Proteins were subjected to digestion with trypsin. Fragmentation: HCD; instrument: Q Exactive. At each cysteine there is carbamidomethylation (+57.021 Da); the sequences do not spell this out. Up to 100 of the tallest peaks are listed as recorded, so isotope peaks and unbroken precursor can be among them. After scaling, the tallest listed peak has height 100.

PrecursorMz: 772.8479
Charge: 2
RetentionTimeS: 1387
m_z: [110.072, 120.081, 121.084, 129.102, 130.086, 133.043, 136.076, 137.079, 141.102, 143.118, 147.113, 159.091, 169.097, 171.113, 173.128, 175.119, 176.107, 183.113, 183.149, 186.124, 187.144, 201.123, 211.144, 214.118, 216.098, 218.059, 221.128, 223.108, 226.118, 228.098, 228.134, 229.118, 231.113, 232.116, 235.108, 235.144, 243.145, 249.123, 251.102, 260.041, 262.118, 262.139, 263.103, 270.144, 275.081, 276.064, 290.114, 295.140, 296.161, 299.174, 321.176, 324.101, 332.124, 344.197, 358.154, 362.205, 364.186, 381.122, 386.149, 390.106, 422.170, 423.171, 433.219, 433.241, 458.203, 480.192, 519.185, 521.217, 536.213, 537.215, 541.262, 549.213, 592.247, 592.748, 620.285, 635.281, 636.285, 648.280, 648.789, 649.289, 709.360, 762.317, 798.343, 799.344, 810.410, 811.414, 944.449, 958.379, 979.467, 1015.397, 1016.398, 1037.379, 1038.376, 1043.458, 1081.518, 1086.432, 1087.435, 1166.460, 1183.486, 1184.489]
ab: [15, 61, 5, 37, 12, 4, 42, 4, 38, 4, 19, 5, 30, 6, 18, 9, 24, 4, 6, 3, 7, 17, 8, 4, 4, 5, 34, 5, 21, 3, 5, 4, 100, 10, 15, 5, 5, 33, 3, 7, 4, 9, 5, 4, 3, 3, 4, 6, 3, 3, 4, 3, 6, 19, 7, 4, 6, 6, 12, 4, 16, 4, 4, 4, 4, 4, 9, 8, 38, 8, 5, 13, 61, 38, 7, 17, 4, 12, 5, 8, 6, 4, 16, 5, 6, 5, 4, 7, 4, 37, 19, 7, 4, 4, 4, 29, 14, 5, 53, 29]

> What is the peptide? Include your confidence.
FTLPAGCYVNCDK (prob. 99%)

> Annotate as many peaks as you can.
mz,ion
120.081,Imm-F
121.084,Imm-F isotope
129.102,y1-H2O
130.086,y1-NH3
133.043,Imm-C(cam)
136.076,Imm-Y
137.079,Imm-Y isotope
141.102,int. PA-CO
147.113,y1
169.097,int. PA
183.149,int. LP-CO
186.124,int. VN-CO
211.144,int. LP
214.118,int. VN
218.059,int. GC
221.128,a2
226.118,int. PAG
231.113,b2-H2O
232.116,b2-H2O isotope
249.123,b2
262.139,y2
275.081,int. NC
276.064,int. CD
324.101,int. CY
344.197,b3-H2O
362.205,b3
381.122,int. GCY
386.149,int. PAGC
390.106,int. NCD
422.170,y3
423.171,int. CYV
480.192,int. GCYV
519.185,y4-NH3
536.213,y4
537.215,int. CYVN
549.213,int. PAGCY
592.247,y10++
592.748,y10++ isotope
635.281,y5
636.285,y5 isotope
648.280,int. PAGCYV
649.289,int. PAGCYV isotope
798.343,y6
799.344,y6 isotope
958.379,y7
1015.397,y8
1016.398,y8 isotope
1086.432,y9
1087.435,y9 isotope
1166.460,y10-NH3
1183.486,y10
1184.489,y10 isotope

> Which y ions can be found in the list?
y1, y2, y3, y4, y5, y6, y7, y8, y9 and y10.

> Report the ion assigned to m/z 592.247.
m/z 592.247 corresponds to y10++, i.e. the last 10 residues (PAGCYVNCDK), charge 2+.

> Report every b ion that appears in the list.
b2 and b3.